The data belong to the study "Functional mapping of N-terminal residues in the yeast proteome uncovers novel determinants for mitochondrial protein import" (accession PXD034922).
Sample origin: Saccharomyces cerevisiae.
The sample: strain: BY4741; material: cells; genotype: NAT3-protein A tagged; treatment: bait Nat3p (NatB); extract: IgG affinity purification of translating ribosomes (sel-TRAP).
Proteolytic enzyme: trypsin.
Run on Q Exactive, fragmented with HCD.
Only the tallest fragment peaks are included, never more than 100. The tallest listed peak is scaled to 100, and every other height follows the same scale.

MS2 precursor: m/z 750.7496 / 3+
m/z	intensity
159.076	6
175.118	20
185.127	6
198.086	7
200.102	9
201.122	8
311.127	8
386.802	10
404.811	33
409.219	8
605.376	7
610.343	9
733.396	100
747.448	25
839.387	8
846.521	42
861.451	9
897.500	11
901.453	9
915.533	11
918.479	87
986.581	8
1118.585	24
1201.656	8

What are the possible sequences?
* LQLHLAAVSAQSLGQPNIYAR, very strong

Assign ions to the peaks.
ion	m/z
int. SA	159.076
y1	175.118
int. LA	185.127
int. AQ	200.102
int. SL	201.122
y3	409.219
b5	605.376
b12++	610.343
y6	733.396
b7	747.448
b8	846.521
y7	861.451
y8-NH3	901.453
b9-H2O	915.533
y8	918.479
b10-H2O	986.581
y10	1118.585
b12-H2O	1201.656

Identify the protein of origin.
CCR4-Not complex 3'-5'-exoribonuclease subunit Ccr4 (CCR4, P31384), residues 159 to 179.

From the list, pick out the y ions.
y1, y3, y6, y7, y8 and y10.

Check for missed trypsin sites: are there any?
No.

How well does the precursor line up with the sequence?
Calculated m/z: 750.7500; error: -0.5 ppm.